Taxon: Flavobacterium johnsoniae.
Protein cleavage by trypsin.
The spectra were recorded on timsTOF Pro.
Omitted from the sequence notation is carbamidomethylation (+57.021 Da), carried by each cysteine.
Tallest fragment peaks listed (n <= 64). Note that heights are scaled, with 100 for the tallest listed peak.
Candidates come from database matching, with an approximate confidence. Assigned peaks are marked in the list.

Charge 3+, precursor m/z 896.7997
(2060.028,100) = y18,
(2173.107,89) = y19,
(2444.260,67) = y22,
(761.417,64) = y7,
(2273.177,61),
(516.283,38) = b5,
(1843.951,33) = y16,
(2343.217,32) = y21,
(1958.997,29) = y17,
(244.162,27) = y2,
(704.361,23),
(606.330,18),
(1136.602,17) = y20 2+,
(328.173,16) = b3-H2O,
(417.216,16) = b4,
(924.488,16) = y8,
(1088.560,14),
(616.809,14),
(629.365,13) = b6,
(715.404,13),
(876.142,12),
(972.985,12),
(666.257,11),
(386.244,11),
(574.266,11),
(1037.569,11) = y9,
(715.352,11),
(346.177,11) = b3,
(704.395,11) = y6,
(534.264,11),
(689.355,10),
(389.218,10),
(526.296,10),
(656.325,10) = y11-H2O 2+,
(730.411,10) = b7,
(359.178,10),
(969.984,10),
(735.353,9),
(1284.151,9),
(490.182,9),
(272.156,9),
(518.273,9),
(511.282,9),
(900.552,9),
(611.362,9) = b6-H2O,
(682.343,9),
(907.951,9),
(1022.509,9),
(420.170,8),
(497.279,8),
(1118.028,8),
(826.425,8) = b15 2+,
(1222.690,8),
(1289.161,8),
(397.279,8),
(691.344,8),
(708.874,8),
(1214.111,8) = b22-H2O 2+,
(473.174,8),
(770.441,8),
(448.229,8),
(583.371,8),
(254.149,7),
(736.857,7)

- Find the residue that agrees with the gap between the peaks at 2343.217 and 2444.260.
  Spacing 101.043 -> threonine (T), residue mass 101.048.

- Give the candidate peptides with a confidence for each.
  LMTAVITDDASKIYELYGVDFVPK (99%)

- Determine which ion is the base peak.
  m/z 2060.028: y18, the last 18 residues (TDDASKIYELYGVDFVPK), charge 1+.

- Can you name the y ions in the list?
  y2, y6, y7, y8, y9, y16, y17, y18, y19, y20, y21 and y22.

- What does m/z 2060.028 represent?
  m/z 2060.028 represents y18, namely the last 18 residues (TDDASKIYELYGVDFVPK), charge 1+.